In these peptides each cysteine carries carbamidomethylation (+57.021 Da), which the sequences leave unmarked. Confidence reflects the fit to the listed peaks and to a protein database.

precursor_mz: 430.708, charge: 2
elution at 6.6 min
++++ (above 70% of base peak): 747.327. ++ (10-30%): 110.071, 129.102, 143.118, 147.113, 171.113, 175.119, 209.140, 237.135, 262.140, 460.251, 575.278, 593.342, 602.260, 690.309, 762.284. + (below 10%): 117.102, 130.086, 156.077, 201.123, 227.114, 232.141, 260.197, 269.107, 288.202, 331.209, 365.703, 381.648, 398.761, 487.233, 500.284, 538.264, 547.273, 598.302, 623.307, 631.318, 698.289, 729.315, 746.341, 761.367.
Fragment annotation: y7 = 747.327, y6 = 690.309, y5 = 575.278, b2 = 171.113, a2 = 143.118, y4 = 460.251, y1 = 175.119, y3 = 331.209, y7-H2O = 729.315, y2 = 232.141
Candidate: IGDDEVGR, 99%
Elemental formula: C34H57N11O15
Calculated mass: 859.4036 Da
Share of listed intensity explained: 48%
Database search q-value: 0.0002
Precursor neutral mass: 859.401 Da

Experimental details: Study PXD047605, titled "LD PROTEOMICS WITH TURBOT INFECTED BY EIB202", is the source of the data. The sample was taken from Scophthalmus maximus. Sample conditions: material: liver lipid droplets; time: 48 hours post-injection; treatment: PBS injection (control). Cleavage enzyme: trypsin. Note that the data were acquired on Q Exactive HF with HCD fragmentation.